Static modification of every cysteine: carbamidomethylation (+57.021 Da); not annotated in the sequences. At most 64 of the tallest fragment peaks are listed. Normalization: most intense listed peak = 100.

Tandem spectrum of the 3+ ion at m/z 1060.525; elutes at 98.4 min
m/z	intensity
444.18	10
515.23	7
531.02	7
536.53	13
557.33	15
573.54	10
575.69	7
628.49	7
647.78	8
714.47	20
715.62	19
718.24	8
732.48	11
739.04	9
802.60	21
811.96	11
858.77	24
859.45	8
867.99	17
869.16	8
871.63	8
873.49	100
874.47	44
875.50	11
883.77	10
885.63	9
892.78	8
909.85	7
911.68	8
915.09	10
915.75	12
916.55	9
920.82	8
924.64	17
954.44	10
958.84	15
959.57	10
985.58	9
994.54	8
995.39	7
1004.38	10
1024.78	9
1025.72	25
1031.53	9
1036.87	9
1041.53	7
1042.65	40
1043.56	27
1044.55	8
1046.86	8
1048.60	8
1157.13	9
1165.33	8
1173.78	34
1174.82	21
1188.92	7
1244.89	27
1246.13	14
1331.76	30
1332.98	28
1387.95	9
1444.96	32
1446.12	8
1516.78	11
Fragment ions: [(1042.65, "y10-NH3"), (1173.78, "y11"), (1444.96, "y14"), (1331.76, "y13"), (1043.56, "y10-NH3 isotope"), (1244.89, "y12"), (1174.82, "y11 isotope"), (802.60, "b15-H2O²⁺"), (867.99, "b16²⁺"), (924.64, "b17²⁺"), (557.33, "b6-H2O"), (536.53, "y5"), (915.75, "b17-H2O²⁺"), (1165.33, "y22²⁺"), (1446.12, "y14 isotope")]
Possible peptides:
* EEATSGKM[Oxidation]QGTLEDQIISANPLLEAFGNAK picked at isotope +1: favoured, 65%
Neutral mass: 3178.553 Da (M+1 peak)

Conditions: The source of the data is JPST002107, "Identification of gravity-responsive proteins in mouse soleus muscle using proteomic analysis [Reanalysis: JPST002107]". The analysed material came from Mus musculus. Digest: trypsin. Fragmentation: CID; instrument: LTQ Orbitrap Elite. MS2 resolution: low (0.5 m/z tolerance).